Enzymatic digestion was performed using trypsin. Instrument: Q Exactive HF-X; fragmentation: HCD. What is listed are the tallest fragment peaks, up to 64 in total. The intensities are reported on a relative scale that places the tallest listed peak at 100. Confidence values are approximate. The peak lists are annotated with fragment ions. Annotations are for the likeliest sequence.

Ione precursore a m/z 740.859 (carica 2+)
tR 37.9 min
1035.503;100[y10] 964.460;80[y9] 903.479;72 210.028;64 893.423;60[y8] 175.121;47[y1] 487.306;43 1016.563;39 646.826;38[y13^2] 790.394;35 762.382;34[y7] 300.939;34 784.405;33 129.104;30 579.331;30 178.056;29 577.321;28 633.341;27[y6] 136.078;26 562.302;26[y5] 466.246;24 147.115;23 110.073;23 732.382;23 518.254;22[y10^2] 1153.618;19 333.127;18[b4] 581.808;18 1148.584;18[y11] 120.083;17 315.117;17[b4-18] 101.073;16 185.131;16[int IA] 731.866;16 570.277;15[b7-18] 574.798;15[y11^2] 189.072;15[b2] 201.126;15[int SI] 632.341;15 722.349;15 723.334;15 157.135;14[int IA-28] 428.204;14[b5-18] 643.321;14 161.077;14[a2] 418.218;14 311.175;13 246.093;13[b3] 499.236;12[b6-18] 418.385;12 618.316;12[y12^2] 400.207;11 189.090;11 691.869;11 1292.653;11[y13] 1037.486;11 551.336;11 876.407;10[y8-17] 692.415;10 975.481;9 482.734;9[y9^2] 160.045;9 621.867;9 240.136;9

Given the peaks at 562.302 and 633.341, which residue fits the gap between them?
That is a gap of 71.039, so it matches alanine (A) (residue mass 71.037).

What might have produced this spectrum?
GMGSIAAMEAGSKDR
Chance of being right: 99%

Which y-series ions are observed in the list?
y1, y5, y6, y7, y8, y9, y10, y11, y12 and y13.